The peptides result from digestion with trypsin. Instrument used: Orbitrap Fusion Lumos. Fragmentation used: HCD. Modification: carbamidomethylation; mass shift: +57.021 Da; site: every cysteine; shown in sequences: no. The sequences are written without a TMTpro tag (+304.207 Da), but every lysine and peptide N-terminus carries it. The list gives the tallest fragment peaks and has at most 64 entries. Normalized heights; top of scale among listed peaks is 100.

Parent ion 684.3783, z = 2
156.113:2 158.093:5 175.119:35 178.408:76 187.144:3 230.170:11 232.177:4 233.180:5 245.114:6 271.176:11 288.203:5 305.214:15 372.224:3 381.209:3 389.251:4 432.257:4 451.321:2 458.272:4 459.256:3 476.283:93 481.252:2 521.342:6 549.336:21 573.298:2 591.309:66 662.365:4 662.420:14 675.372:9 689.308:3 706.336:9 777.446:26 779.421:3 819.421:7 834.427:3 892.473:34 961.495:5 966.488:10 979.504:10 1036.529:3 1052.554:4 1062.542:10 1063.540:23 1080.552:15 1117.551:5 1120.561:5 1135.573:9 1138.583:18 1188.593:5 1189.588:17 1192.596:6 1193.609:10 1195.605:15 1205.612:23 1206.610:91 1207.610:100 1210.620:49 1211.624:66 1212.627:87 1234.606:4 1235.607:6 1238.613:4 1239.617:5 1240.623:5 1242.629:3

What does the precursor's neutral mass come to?
Neutral mass: 1366.742 Da; formula: (m/z − 1.00728) × 2.

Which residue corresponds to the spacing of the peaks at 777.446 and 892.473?
The residue matching the gap of 115.027 is aspartate (D), residue mass 115.027.

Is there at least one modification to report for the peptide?
No modifications to list.

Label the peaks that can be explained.
- y1, 175.119
- y2, 288.203
- y3, 389.251
- y4, 476.283
- y5, 591.309
- y6, 706.336
- y7, 819.421
- y8, 966.488
- b2, 549.336
- b3, 662.420
- b4, 777.446
- b5, 892.473
- b6, 979.504
- b7, 1080.552
- y1-NH3, 158.093
- y2-NH3, 271.176
- y3-NH3, 372.224
- y4-H2O, 458.272
- y4-NH3, 459.256
- y5-H2O, 573.298
- y6-NH3, 689.308
- b6-H2O, 961.495
- b7-H2O, 1062.542
- a2, 521.342
- a7, 1052.554
- p-H2O^2, 675.372
- cleaved tag, 305.214

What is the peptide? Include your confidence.
PFLDDSTLR
Confidence: 99%

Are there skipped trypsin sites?
None were missed.

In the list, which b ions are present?
b2, b3, b4, b5, b6 and b7.

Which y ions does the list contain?
y1, y2, y3, y4, y5, y6, y7 and y8.